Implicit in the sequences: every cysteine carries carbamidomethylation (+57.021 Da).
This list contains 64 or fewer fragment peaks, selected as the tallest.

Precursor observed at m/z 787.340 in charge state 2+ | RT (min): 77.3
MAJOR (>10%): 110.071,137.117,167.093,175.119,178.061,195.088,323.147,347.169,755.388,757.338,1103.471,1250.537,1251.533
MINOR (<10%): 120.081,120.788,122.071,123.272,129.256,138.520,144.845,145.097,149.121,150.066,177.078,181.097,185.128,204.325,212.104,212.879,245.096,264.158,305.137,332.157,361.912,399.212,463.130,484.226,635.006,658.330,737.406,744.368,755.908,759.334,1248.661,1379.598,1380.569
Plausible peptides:
1. GHQFSCVCLHGDR via the M+1 peak [0.90]
Explained intensity: 61%
Species: Homo sapiens
Order not shown by the fragments: G1-H2, S5-V7, C8-L9, G11-D12
Peak assignments: 110.071 imm. H, 120.081 imm. F, 167.093 a2, 175.119 y1, 177.078 b2-H2O, 195.088 b2, 305.137 b3-H2O, 323.147 b3, 347.169 y3, 484.226 y4, 757.338 y6, 1103.471 y9, 1250.537 y10, 1251.533 y10 isotope, 1380.569 b12-H2O

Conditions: The sample was obtained from Homo sapiens. Recorded for this sample: material: eutopic endometrial stromal cells; clinical group: control (no endometriosis); method: SILAC spike-in standard, Q Exactive LC-MS/MS. Protease used: trypsin. Dissociation method: HCD.